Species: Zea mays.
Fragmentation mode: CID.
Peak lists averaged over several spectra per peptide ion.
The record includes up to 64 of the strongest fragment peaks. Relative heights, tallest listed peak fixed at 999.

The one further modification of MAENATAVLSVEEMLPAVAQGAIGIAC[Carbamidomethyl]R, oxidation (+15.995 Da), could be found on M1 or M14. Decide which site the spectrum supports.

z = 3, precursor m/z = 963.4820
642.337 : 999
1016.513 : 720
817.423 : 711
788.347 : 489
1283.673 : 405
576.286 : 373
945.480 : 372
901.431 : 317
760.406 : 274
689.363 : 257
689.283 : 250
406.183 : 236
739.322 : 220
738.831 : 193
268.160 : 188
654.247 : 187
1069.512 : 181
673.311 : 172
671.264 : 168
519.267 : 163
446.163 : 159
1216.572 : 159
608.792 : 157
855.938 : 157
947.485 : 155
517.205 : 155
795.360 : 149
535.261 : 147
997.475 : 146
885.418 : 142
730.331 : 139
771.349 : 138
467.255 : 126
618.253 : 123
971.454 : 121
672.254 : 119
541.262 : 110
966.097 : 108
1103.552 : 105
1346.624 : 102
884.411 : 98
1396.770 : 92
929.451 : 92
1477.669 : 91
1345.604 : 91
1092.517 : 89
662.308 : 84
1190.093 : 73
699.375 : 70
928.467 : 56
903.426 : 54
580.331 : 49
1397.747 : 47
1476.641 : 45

M14 is the modified position, so the peptide reads MAENATAVLSVEEM[Oxidation]LPAVAQGAIGIAC[Carbamidomethyl]R. Fits M14, not M1: b7 at 689.283, b8 at 788.347 and b9 at 901.431.

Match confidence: 99%
Ion assignments: 268.160 [int PAV] | 406.183 [y3] | 446.163 [b4] | 467.255 [int PAVAQ] | 517.205 [b5] | 519.267 [y4] | 576.286 [y5] | 618.253 [b6] | 642.337 [y13++] | 671.264 [b7-H2O] | 672.254 [b7-NH3] | 689.283 [b7] | 689.363 [y6] | 760.406 [y7] | 788.347 [b8] | 817.423 [y8] | 884.411 [b9-NH3] | 901.431 [b9] | 928.467 [y9-NH3] | 945.480 [y9] | 971.454 [b10-NH3] | 1016.513 [y10] | 1069.512 [b11-H2O] | 1216.572 [b12] | 1283.673 [y13] | 1345.604 [b13] | 1346.624 [b13 iso1] | 1396.770 [y14]